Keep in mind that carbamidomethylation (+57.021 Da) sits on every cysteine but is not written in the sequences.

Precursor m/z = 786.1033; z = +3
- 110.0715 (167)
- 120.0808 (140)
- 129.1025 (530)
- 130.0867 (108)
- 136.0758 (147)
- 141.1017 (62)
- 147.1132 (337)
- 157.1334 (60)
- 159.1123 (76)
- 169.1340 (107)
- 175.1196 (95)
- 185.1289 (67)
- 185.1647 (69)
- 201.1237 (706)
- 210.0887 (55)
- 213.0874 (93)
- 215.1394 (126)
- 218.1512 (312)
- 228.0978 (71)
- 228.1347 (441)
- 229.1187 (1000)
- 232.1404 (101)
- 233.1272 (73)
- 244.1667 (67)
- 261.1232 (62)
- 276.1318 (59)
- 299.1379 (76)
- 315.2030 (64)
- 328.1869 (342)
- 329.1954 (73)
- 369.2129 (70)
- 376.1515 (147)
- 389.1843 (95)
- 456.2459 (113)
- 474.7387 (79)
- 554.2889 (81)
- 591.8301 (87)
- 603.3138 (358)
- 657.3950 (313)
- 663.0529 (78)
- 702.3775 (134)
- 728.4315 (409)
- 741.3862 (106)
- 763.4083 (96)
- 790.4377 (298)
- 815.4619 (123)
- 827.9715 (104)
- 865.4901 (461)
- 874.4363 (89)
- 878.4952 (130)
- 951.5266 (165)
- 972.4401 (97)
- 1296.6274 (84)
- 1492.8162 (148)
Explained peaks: 110.0715 [imm. H], 120.0808 [imm. F], 129.1025 [y(1)-H2O], 130.0867 [y(1)-NH3], 147.1132 [y(1)], 157.1334 [internal-AL-CO], 185.1289 [internal-AL], 201.1237 [a(2)], 218.1512 [y(2)], 228.1347 [internal-VQ], 229.1187 [b(2)], 328.1869 [b(3)], 456.2459 [b(4)], 603.3138 [b(5)], 657.3950 [y(7)], 702.3775 [b(6)], 728.4315 [y(8)], 790.4377 [internal-PFRNFK], 827.9715 [y(15)^2+], 865.4901 [y(9)]
Likeliest peptide: DIVQFVPFRNFKHASPAALAK (prob. 0.99)
Modified residues: none
Chemical formula: C111H170N30O27
Theoretical neutral mass: 2355.2852 Da
Error: +1.2 ppm
Cleavages seen: 10 of 20
Taxon: Homo sapiens
Neutral mass: 2355.288 Da
Order taken from the database: D1-I2, P7-K12, S15-L19

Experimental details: Sample organism: Homo sapiens. Digestion was done with trypsin. Acquired with HCD fragmentation.